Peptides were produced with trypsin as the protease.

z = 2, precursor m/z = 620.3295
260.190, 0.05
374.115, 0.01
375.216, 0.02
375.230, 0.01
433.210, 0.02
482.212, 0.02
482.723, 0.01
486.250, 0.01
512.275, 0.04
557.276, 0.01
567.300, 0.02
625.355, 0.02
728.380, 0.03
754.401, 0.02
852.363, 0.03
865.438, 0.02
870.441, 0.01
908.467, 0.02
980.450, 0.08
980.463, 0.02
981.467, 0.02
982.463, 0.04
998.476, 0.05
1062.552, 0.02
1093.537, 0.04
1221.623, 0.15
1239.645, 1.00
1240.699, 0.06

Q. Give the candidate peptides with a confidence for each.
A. KLEDELHDLK
Confidence: 99%
Next best: n/a

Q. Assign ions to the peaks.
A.
  260.190 y2
  375.230 y3
  512.275 y4
  625.355 y5
  754.401 y6
  998.476 y8
  486.250 b4
  728.380 b6
  865.438 b7
  980.463 b8
  1093.537 b9
  981.467 y8-NH3
  482.212 b8-NH3++
  1239.645 p

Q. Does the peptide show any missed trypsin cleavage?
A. Count: 1. Location: after K1.